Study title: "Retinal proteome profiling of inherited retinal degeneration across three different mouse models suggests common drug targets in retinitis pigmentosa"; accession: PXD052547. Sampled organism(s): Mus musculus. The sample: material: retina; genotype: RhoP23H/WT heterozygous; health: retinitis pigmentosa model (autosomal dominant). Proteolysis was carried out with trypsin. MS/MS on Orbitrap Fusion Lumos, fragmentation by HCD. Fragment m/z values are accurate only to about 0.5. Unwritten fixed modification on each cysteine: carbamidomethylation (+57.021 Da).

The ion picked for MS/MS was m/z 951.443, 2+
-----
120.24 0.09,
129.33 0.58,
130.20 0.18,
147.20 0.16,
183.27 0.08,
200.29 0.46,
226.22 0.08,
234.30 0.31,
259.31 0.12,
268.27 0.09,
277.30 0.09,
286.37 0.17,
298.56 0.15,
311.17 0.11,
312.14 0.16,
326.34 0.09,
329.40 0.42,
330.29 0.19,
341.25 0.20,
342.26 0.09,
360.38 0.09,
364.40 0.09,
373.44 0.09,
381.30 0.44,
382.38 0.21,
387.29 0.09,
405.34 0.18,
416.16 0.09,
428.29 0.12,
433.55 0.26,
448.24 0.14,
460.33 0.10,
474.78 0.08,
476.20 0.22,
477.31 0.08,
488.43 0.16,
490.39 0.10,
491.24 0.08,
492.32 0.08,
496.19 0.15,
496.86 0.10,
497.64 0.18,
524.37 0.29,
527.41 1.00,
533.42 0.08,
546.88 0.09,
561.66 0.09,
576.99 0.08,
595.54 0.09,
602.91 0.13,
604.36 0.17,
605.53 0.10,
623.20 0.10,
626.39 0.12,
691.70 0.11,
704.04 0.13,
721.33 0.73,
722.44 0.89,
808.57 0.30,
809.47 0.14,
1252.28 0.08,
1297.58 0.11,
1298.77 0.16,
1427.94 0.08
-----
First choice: AKEFGASECISPQDFSK at M+1 (probable)
Modifications: only the fixed ones; Monoisotopic mass: 1899.8673 Da; Bond coverage: 11 of 16; Source protein: Alcohol dehydrogenase class-3 (Adh5, P28474); Residues: 232-248; Neutral mass: 1900.871 Da (M+1 peak); Order not fixed by the main ion series: A1-K2, S7-I10, P12-Q13
Ion assignments:
- y6, 721.33
- y1-H2O, 129.33
- b2, 200.29
- y3, 381.30
- b3, 329.40
- y2, 234.30
- y7, 808.57
- b4, 476.20
- b6, 604.36
- y1, 147.20
- b3-NH3, 312.14
- y4, 496.19
- y7 isotope, 809.47
- a4, 448.24
- y11, 1297.58
- b3-H2O, 311.17
- imm. F, 120.24
- b4 isotope, 477.31
- b2-NH3, 183.27
- b5, 533.42